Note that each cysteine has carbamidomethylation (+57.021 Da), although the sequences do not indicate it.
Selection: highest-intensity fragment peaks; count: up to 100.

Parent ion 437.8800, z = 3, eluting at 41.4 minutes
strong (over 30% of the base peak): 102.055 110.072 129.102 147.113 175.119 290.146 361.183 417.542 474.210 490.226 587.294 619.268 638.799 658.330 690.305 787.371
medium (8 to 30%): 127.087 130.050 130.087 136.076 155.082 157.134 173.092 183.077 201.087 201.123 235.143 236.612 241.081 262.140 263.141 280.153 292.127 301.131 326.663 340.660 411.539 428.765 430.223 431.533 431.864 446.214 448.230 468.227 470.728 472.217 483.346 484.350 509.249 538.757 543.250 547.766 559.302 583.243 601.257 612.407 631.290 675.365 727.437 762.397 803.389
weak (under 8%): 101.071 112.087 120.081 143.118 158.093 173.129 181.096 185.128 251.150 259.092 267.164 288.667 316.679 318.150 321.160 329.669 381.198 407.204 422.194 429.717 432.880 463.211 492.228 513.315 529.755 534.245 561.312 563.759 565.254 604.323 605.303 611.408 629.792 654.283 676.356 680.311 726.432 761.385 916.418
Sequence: (carb)-EAKHIAEEADR
Confidence: 85%
Next best: EAK(carb)HIAEEADR (prob. 5%)
Localization is not certain.
Modifications: carbamylation on the N-terminus
Precursor error: -2.5 ppm
Intensity explained: 37%
Stretches of unproven order: E1-K3
Annotation for the first candidate: [(102.055, "immonium E"), (110.072, "immonium H"), (112.087, "immonium R-NH3"), (158.093, "y1-NH3"), (175.119, "y1"), (181.096, "y3++"), (236.612, "y4-H2O++"), (290.146, "y2"), (301.131, "y5-H2O++"), (361.183, "y3"), (470.728, "y8++"), (472.217, "y4-H2O"), (490.226, "y4"), (509.249, "b4"), (601.257, "y5-H2O"), (604.323, "b5-H2O"), (605.303, "b5-NH3"), (619.268, "y5"), (690.305, "y6"), (803.389, "y7")]

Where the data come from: Organism: Homo sapiens. Frag. method: HCD.